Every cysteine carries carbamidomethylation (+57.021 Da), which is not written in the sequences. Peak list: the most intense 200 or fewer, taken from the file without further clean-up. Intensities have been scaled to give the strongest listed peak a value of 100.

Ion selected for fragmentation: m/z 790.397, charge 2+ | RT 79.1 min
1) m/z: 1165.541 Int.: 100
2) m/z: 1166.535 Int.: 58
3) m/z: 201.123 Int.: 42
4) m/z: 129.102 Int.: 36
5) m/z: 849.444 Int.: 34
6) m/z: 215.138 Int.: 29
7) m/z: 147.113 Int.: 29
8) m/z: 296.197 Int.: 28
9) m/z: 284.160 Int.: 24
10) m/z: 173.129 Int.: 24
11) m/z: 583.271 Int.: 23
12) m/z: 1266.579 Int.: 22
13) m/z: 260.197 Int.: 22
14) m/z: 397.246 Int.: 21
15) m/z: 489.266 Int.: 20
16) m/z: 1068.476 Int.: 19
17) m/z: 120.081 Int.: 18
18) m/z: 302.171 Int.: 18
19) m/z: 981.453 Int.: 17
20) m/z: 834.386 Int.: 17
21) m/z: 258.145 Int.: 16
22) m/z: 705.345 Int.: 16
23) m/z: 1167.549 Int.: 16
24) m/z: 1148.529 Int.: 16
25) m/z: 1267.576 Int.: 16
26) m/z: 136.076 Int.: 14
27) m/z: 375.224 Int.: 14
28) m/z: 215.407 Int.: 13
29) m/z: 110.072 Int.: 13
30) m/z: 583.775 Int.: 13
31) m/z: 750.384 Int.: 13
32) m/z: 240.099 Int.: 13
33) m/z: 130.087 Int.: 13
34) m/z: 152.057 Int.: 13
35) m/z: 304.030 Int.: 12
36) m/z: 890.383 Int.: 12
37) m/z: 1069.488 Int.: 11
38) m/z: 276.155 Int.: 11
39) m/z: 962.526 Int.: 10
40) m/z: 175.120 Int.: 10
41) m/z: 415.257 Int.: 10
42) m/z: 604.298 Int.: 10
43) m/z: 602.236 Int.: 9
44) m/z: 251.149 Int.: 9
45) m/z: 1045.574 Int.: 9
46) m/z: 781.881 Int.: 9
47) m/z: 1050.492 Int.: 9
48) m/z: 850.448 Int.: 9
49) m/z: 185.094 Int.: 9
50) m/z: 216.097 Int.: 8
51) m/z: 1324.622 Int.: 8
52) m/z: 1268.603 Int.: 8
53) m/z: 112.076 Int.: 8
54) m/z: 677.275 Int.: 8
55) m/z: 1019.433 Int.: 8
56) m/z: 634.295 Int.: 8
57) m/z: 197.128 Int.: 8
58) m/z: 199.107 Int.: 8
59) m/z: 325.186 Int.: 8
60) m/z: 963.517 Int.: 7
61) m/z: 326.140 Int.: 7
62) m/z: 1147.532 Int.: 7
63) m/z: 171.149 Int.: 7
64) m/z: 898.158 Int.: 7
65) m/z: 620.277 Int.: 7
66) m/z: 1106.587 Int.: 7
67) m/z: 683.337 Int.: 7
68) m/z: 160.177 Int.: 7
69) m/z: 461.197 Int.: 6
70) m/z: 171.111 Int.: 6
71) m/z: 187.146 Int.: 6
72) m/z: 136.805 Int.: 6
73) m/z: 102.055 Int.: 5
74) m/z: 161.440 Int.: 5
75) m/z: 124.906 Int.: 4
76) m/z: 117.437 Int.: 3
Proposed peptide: ISITPSFETDNVEK
Match confidence: confident
Explained intensity: 67%
Backbone bonds with an ion: 12 of 13
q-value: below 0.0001
Protein's organism: Helicobacter cinaedi
Fragment ions:
102.055: imm E
120.081: imm F
129.102: y1-H2O
130.087: y1-NH3
147.113: y1
171.111: internal-TP-CO
173.129: a2
185.094: internal-PS
187.146: internal-IT-CO
197.128: internal-IT-H2O
199.107: internal-TP
201.123: b2
215.138: internal-IT
258.145: y2-H2O
276.155: y2
284.160: internal-SIT-H2O
296.197: b3-H2O
302.171: internal-SIT
375.224: y3
397.246: b4-H2O
415.257: b4
489.266: y4
583.271: y10(2+)
583.775: y10(2+) isotope
604.298: y5
677.275: internal-PSFETD
705.345: y6
781.881: parent-NH3(2+)
834.386: y7
981.453: y8
1068.476: y9
1069.488: y9 isotope
1147.532: y10-H2O
1165.541: y10
1166.535: y10 isotope
1167.549: y10 2nd isotope
1266.579: y11
1267.576: y11 isotope

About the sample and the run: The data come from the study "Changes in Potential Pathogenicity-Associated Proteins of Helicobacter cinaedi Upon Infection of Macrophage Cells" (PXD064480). The sample derives from Helicobacter cinaedi CCUG 18818 = ATCC BAA-847. Protease: trypsin. Source instrument: Q Exactive HF.